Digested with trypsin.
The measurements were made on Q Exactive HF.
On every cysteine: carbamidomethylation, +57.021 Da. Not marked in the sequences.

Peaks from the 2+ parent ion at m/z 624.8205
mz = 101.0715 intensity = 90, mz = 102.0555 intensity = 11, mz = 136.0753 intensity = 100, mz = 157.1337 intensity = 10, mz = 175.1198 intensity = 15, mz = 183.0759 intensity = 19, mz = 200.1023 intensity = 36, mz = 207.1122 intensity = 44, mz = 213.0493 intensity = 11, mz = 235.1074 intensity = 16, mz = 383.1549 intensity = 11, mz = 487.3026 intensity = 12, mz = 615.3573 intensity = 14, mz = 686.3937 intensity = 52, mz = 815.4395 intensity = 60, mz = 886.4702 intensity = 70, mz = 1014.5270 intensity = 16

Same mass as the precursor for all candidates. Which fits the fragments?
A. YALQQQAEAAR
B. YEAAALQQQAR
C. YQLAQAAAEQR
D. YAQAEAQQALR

D, YAQAEAQQALR.

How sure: confident
Interpreted peaks:
* 136.0753 = Imm-Y
* 101.0715 = Imm-Q
* 886.4702 = y8
* 815.4395 = y7
* 686.3937 = y6
* 207.1122 = a2
* 200.1023 = int AQ
* 235.1074 = b2
* 1014.5270 = y9
* 175.1198 = y1
* 615.3573 = y5
* 487.3026 = y4
* 102.0555 = Imm-E